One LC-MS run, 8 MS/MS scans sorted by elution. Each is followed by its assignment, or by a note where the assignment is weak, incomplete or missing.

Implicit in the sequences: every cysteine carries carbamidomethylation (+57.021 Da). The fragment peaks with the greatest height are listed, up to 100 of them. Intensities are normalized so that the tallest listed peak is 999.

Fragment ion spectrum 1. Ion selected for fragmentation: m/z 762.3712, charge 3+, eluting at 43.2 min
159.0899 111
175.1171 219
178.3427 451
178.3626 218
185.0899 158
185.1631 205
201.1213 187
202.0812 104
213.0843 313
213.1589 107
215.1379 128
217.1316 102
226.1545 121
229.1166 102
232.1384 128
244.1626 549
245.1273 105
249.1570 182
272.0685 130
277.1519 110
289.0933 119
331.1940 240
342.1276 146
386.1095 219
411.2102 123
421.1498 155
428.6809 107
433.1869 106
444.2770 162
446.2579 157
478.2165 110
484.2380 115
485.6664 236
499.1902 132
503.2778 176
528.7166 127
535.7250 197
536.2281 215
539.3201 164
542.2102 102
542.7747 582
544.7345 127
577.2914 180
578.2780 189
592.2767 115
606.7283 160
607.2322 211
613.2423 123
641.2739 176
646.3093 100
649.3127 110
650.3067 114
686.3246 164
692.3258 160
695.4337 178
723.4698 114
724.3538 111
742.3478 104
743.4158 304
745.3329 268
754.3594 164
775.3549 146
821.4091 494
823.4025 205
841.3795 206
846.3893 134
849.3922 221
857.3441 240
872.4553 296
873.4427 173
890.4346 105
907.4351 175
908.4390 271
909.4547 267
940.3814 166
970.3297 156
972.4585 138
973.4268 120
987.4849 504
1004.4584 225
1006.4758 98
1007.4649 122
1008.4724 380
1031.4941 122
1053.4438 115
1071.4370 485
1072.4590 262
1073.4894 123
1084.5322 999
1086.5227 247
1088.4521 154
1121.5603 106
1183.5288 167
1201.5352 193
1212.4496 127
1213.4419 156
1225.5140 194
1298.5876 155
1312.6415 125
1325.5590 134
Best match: QCNLDKDVDLPDEGLELSPK (prob. 0.99)
Chemical formula: C96H157N25O37S
Theoretical neutral mass: 2284.0893 Da
Bonds covered: 10 of 19
Peak labels: y2 244.1626, b2-NH3 272.0685, b2 289.0933, y3 331.1940, int PDE 342.1276, b3-NH3 386.1095, b7-H2O(2+) 428.6809, y4 444.2770, b8-H2O(2+) 478.2165, b4-NH3 499.1902, b9-H2O(2+) 535.7250, b9-H2O(2+) iso1 536.2281, y10(2+) 542.7747, b9(2+) 544.7345, b10-H2O(2+) 592.2767, b5-H2O 613.2423, b11-NH3(2+) 641.2739, y7 743.4158, b7-NH3 857.3441, y8 872.4553, b8 973.4268, y9 987.4849, b9-NH3 1071.4370, y10 1084.5322, b9 1088.4521, b10-H2O 1183.5288, b10 1201.5352, b11 1298.5876, y12 1312.6415

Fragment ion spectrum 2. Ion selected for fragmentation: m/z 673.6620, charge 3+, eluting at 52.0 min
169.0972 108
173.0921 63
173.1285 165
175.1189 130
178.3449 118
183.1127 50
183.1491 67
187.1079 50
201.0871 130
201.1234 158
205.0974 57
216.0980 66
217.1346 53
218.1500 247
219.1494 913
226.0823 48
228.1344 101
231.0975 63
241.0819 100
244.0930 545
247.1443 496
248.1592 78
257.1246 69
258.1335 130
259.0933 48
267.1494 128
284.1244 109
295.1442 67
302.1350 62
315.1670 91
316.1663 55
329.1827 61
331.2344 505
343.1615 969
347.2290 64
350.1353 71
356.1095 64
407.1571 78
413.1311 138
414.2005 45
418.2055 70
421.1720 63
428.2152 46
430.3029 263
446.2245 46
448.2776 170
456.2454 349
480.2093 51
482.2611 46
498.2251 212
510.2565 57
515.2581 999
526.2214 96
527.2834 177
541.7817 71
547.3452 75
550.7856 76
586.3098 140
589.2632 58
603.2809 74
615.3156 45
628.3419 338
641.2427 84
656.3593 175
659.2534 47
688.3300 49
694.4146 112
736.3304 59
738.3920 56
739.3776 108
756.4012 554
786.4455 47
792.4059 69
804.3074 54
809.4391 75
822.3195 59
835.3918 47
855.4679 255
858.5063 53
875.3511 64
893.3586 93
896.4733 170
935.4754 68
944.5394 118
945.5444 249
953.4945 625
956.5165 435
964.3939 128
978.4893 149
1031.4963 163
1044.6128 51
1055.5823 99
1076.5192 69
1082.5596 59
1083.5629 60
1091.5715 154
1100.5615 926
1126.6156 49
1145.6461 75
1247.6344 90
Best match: EEDGIDYAAVTVQLPGGER (prob. 0.99)
Chemical formula: C86H135N23O33
Theoretical neutral mass: 2017.9593 Da
Bonds covered: 12 of 18
Peak labels: y1 175.1189, int GGE-H2O 226.0823, a2 231.0975, b2-H2O 241.0819, int GGE 244.0930, y5(2+) 258.1335, b2 259.0933, int TVQ 329.1827, int DYA 350.1353, b3-H2O 356.1095, b4-H2O 413.1311, y4 418.2055, int DYAA 421.1720, y5-NH3 498.2251, y5 515.2581, b5-H2O 526.2214, y6 628.3419, b6-H2O 641.2427, b6 659.2534, y7-NH3 739.3776, y7 756.4012, b7-H2O 804.3074, b7 822.3195, y8 855.4679, b8-H2O 875.3511, b8 893.3586, y9 956.5165, b9 964.3939, y10 1055.5823, y11 1126.6156
Apparently also in the isolation window: VFFGSDFVTVTK/2 at m/z 673.85, with b2 247.1443, y2 248.1592, y3 347.2290, y4 448.2776, y5 547.3452, y6 694.4146, y7 809.4391, y8 896.4733, y9 953.4945, y10 1100.5615, y11 1247.6344

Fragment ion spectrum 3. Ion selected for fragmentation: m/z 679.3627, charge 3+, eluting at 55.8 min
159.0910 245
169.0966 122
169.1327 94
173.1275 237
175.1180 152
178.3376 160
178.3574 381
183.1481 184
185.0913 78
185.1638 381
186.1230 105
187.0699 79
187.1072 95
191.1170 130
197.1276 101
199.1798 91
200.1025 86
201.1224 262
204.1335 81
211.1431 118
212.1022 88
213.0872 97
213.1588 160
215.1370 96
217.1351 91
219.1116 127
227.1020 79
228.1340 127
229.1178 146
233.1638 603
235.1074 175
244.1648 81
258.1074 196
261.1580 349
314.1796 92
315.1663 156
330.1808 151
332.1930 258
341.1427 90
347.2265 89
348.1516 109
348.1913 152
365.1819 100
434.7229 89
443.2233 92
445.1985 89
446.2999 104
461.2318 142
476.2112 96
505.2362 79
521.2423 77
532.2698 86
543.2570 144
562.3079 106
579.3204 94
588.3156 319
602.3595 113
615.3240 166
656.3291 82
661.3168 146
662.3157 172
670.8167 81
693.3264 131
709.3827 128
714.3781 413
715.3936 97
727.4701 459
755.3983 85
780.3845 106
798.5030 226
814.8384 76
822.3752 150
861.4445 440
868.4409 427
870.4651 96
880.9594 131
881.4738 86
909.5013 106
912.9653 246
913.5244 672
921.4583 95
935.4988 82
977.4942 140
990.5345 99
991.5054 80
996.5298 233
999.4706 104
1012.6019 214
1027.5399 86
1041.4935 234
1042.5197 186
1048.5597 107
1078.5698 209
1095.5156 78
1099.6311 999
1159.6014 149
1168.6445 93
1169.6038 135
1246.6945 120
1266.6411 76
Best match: SRLEIDFPPLPSSISSYK (prob. 0.60)
Peak labels: y8(2+) 434.7229, y5-H2O 579.3204, y11(2+) 588.3156, b6 714.3781, b7 861.4445, y8 868.4409, y10 1078.5698, b10 1168.6445

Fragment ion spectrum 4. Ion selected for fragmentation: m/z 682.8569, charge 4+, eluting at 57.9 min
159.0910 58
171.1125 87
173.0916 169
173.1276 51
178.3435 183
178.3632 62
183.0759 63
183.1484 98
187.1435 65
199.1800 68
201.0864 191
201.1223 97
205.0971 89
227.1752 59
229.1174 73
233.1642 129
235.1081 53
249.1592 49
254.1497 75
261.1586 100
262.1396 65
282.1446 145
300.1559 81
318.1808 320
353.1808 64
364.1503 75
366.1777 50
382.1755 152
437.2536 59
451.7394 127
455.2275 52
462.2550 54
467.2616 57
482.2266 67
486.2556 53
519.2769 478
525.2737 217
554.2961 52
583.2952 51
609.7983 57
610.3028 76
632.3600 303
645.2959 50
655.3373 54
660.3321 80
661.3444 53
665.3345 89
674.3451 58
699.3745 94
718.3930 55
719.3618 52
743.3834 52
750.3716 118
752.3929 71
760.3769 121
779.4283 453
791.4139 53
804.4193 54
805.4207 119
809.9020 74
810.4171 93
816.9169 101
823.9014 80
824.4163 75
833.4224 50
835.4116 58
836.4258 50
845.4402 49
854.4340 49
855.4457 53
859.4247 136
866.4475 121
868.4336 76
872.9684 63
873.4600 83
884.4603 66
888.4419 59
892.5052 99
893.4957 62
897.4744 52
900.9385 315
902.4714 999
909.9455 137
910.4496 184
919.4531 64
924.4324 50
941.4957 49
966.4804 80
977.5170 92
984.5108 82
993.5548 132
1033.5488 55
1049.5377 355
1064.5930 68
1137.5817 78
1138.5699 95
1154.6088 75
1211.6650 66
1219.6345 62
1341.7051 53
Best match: EAVAEYIAHPAHVEFATIFLGSLDK (prob. 0.99)
Chemical formula: C127H190N30O37
Theoretical neutral mass: 2727.3908 Da
Bonds covered: 14 of 24
Peak labels: a2 173.0916, b2-H2O 183.0759, b2 201.0864, y2 262.1396, b3-H2O 282.1446, b3 300.1559, int FLG 318.1808, b4-H2O 353.1808, int AEY 364.1503, int HVE 366.1777, y4 462.2550, b5-H2O 482.2266, y5 519.2769, y6 632.3600, b6-H2O 645.2959, b14-H2O(2+) 750.3716, y7 779.4283, y22(3+) 810.4171, b15-H2O(2+) 823.9014, b16-H2O(2+) 859.4247, b16(2+) 868.4336, y16(2+) 872.9684, y8 892.5052, b17-H2O(2+) 909.9455, b17-H2O(2+) iso1 910.4496, y17(2+) 941.4957, b9-H2O 966.4804, y9 993.5548, y19(2+) 1033.5488, y10 1064.5930, y11 1211.6650

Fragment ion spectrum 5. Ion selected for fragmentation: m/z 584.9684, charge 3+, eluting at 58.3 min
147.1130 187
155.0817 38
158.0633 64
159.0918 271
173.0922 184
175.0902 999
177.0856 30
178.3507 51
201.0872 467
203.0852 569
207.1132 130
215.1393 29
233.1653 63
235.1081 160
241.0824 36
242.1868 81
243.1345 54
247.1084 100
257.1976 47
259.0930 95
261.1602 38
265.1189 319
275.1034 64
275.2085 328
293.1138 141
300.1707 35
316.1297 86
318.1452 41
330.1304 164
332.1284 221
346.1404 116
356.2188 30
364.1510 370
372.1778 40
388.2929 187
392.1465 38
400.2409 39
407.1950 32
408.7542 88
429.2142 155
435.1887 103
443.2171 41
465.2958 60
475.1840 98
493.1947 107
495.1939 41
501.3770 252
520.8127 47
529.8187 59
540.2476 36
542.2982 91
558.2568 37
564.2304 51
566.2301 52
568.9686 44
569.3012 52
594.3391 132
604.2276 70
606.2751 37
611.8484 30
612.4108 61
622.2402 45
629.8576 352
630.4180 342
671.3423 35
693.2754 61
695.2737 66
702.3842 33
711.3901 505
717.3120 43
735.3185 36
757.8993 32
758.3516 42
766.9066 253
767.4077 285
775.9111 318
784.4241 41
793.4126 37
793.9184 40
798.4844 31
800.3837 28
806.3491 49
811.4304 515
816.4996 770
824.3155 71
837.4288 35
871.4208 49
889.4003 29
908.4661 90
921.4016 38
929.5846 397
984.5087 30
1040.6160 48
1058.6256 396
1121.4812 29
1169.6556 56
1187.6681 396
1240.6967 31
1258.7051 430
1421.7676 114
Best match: MAEYAEELWELLKK (prob. 0.99)
Chemical formula: C81H125N17O24S
Theoretical neutral mass: 1751.8804 Da
Bonds covered: 13 of 13
Peak labels: y1 147.1130, imm. W 159.0918, int AE-CO 173.0922, a2 175.0902, int AE 201.0872, b2 203.0852, int YA-CO 207.1132, int EL-CO 215.1393, int YA 235.1081, int EE-H2O 241.0824, int LK 242.1868, int EL 243.1345, y2-H2O 257.1976, int EE 259.0930, int EY-CO 265.1189, int EY-H2O 275.1034, y2 275.2085, int EY 293.1138, int LW 300.1707, int WE 316.1297, int AEE 330.1304, b3 332.1284, int AEY-H2O 346.1404, int ELL 356.2188, int AEY 364.1510, int EEL 372.1778, y3 388.2929, y6-NH3(2+) 400.2409, y6(2+) 408.7542, int ELW 429.2142, int AEYA 435.1887, int AEEL 443.2171, y7(2+) 465.2958, int EYAE 493.1947, b4 495.1939, y4 501.3770, y8-H2O(2+) 520.8127, y8(2+) 529.8187, int LWEL 542.2982, int EELW 558.2568, b5 566.2301, y9(2+) 594.3391, y5-H2O 612.4108, y10(2+) 629.8576, y5 630.4180, b6 695.2737, y11-H2O(2+) 702.3842, y11(2+) 711.3901, y12-H2O(2+) 766.9066, y12-H2O(2+) iso1 767.4077, y12(2+) 775.9111, y6-H2O 798.4844, y13(2+) 811.4304, y6 816.4996, b7 824.3155, y7 929.5846, y8-H2O 1040.6160, y8 1058.6256, y9-H2O 1169.6556, y9 1187.6681, y10-H2O 1240.6967, y10 1258.7051, y11 1421.7676

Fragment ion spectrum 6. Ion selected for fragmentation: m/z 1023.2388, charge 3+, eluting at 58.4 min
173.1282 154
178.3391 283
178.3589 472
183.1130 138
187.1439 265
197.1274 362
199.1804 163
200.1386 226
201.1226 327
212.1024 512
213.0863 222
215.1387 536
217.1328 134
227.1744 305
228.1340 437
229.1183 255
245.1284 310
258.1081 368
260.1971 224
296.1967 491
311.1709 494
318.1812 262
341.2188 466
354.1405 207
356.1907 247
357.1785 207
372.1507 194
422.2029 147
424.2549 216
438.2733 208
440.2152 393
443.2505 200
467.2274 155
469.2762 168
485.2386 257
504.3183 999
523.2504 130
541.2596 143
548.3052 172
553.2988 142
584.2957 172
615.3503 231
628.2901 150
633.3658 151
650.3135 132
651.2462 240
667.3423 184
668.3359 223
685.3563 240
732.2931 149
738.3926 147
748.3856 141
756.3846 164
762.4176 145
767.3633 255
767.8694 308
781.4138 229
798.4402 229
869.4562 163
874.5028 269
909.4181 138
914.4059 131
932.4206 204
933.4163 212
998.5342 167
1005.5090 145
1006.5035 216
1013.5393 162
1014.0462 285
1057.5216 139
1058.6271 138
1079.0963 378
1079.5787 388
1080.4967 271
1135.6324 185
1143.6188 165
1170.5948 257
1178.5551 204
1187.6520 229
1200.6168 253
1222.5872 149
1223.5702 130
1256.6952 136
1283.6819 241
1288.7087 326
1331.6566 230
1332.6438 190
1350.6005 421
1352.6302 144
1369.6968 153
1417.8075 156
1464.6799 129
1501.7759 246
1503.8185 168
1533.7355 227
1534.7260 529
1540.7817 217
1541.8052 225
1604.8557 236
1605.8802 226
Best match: LTVEQNIIIPNVETSKTEALLQEPFLK (prob. 0.99)
Chemical formula: C139H231N33O44
Theoretical neutral mass: 3066.6853 Da
Bonds covered: 13 of 26
Peak labels: a2 187.1439, b2-H2O 197.1274, b2 215.1387, y2 260.1971, b3-H2O 296.1967, int PNV 311.1709, int NII 341.2188, int EQN-H2O 354.1405, int QNI 356.1907, int VEQ 357.1785, int EQN 372.1507, int IPNV 424.2549, int IIPN 438.2733, int PNVE 440.2152, b4 443.2505, int QNII 469.2762, int EQNI 485.2386, y4 504.3183, int PNVET 541.2596, b5-H2O 553.2988, y5-H2O 615.3503, int PNVETS 628.2901, y5 633.3658, b6-H2O 667.3423, b6-NH3 668.3359, b6 685.3563, b7-NH3 781.4138, b7 798.4402, y7 874.5028, y18-H2O(2+) 1013.5393, y18-NH3(2+) 1014.0462, y9 1058.6271, y19(2+) 1079.0963, y20(2+) 1135.6324, y10 1187.6520, y11 1288.7087, y13 1503.8185

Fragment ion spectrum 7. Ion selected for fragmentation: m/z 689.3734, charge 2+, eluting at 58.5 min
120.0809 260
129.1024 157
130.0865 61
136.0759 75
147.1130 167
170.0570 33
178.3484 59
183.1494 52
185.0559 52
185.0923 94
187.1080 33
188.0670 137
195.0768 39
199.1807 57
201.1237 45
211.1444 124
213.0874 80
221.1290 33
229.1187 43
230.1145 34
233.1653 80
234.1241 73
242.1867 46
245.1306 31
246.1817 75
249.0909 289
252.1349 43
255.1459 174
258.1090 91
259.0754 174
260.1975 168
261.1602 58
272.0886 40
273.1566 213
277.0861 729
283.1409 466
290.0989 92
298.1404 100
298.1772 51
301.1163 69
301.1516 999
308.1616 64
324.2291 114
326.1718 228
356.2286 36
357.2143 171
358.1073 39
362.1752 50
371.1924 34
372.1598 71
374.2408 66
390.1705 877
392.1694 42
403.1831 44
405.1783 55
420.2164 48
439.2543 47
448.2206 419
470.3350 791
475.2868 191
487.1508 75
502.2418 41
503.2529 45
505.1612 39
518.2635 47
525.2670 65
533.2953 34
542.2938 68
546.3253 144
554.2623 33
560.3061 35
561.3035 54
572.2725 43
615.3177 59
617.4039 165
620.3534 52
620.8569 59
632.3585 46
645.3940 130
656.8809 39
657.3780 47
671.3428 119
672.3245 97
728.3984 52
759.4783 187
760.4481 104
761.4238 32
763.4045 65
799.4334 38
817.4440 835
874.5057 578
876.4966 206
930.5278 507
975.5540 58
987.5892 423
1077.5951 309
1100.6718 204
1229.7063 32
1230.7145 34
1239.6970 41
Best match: SSDLVLMVLDASK (prob. 0.90)
Chemical formula: C59H104N14O21S
Theoretical neutral mass: 1376.7221 Da
Bonds covered: 8 of 12
Peak labels: y1-H2O 129.1024, y1-NH3 130.0865, y1 147.1130, b3-H2O 272.0886, b3 290.0989, b4 403.1831, y4 420.2164, y5 533.2953, y6 632.3585, y7 763.4045, y8 876.4966, y9 975.5540
Apparently also in the isolation window: M[Oxidation]ELIDAAFPLLK/2 at m/z 688.88, with y2 260.1975, b2 277.0861, b3 390.1705, y4 470.3350, b4 503.2529, y5 617.4039, y7 759.4783, y8 874.5057, y9 987.5892, y10 1100.6718

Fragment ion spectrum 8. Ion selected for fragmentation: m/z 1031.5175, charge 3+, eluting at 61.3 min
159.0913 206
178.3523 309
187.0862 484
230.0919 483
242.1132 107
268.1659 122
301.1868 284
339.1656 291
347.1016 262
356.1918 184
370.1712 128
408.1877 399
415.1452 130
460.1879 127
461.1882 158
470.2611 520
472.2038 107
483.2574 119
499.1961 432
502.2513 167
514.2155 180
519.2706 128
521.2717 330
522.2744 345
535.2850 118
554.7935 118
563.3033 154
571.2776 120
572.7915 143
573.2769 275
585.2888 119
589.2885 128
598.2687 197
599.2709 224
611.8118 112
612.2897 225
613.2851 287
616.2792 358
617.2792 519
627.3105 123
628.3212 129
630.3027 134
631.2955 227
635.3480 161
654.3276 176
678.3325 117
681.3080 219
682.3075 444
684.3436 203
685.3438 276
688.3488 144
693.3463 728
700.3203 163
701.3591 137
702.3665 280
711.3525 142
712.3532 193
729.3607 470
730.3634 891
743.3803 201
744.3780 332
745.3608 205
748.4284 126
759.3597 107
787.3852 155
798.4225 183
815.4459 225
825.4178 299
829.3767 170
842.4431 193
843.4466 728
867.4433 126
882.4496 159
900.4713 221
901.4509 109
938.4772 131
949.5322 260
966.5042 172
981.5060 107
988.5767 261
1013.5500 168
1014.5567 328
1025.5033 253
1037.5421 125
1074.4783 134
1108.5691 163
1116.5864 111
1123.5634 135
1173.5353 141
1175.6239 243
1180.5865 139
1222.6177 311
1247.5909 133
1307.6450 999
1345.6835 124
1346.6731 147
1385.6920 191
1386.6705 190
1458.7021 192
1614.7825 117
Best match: GPSPPVGFQVAANYVAMVPSGQIFDSSLEK (prob. 0.90)
Chemical formula: C140H214N34O43S
Theoretical neutral mass: 3091.5325 Da
Bonds covered: 14 of 29
Peak labels: b3 242.1132, b4 339.1656, b6 535.2850, y5 563.3033, y12(2+) 654.3276, y6 678.3325, b9 867.4433, y8 938.4772, b10 966.5042, precursor-H2O(3+) 1025.5033, b11 1037.5421, b12 1108.5691, y10 1123.5634, b13 1222.6177, y12 1307.6450, b14 1385.6920

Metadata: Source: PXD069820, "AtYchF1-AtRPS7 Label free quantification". Taxon: Arabidopsis thaliana. Total protein from 11-day-old whole seedlings, chloroform-methanol precipitation, urea lysis, DTT/iodoacetamide, overnight tryptic digestion, C18 desalting; label-free LC-MS/MS on an Orbitrap Fusion Lumos. The sample: material: whole seedlings; time: 11 days old. Cleaved with trypsin. Fragmentation was carried out by HCD, with Orbitrap Fusion Lumos as the instrument.